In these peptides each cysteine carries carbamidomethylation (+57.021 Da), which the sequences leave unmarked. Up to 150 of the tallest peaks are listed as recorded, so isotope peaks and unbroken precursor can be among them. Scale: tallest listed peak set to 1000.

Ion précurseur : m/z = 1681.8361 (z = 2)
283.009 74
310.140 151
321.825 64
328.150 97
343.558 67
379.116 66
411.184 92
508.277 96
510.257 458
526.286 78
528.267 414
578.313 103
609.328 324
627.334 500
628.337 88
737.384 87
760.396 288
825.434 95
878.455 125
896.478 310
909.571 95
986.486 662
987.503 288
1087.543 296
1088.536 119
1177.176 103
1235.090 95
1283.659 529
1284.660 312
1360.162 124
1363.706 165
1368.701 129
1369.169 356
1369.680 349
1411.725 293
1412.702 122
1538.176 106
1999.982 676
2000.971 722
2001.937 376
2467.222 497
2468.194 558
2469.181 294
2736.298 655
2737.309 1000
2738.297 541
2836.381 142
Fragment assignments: 2737.309 -> y26+ M+1, 2000.971 -> y19+ M+1, 1999.982 -> y19+, 986.486 -> y9+, 2736.298 -> y26+, 2738.297 -> y26+ M+2, 1283.659 -> y12+, 627.334 -> b6+, 2467.222 -> y23+, 510.257 -> b5-H2O+, 528.267 -> b5+, 609.328 -> b6-H2O+, 1284.660 -> y12+ M+1, 896.478 -> b9+, 1087.543 -> y10+, 1411.725 -> y13+, 760.396 -> y7+, 1363.706 -> b13+, 310.140 -> b3-H2O+, 878.455 -> b9-H2O+, 1360.162 -> y26-NH3++, 328.150 -> b3+, 825.434 -> b8+, 411.184 -> b4-H2O+, 628.337 -> b6+ M+1, 526.286 -> internal-PETVV
Candidate peptides: {"TPETVVPTAPELQPSTSTDQPVTPEPTSQATR": "very likely"}
PTMs: none
Elemental formula: C143H232N38O55
From protein: Mediator of DNA damage checkpoint protein 1 (MDC1, Q14676)
Measured neutral mass: 3361.658 Da

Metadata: This sample is of Homo sapiens origin. Sample conditions: strain: U2OS; treatment: hydroxyurea; time: 24 h; extract: His10-SUMO-2 conjugate purification (denaturing). Enzyme used for proteolysis: trypsin. Fragmentation method: HCD.